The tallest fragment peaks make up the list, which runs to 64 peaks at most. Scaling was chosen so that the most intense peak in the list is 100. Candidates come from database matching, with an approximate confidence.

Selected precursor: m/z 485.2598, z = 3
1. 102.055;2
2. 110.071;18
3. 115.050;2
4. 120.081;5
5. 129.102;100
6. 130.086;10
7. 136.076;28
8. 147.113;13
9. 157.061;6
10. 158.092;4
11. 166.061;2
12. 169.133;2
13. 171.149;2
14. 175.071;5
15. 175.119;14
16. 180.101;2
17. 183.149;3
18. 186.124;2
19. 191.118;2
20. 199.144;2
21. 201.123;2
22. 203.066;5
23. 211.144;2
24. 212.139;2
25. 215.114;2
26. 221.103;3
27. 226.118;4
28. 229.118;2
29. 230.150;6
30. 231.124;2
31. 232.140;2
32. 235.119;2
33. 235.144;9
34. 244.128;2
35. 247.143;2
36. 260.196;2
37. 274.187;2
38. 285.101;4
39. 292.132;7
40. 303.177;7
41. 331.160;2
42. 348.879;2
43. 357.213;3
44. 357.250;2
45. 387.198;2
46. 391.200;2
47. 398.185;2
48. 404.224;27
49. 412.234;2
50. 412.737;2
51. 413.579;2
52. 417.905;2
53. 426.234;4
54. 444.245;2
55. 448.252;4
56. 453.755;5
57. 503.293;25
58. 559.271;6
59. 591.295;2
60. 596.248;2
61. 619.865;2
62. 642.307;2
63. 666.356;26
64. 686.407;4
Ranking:
  SDKLDTKYVTAGR (confidence 99%)
PTMs: none | Elemental formula: C62H104N18O22 | Precursor error: +0.2 ppm | Share of listed intensity explained: 40% | Protein's organism: Aliivibrio salmonicida | Order taken from the database: S1-D2, T6-K7
Fragment ions:
136.076,imm(Y)
158.092,y1-NH3
175.071,a2
175.119,y1
203.066,b2
215.114,y2-NH3
232.140,y2
303.177,y3
331.160,b3
357.213,internal DKL
387.198,y4-NH3
404.224,y4
417.905,y11 3+
426.234,b4-H2O
444.245,b4
448.252,y8 2+
503.293,y5
559.271,b5
642.307,b6-H2O
666.356,y6

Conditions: Material from Aliivibrio salmonicida LFI1238 was analysed. Proteins were subjected to digestion with trypsin. Run on Q Exactive, fragmented with HCD.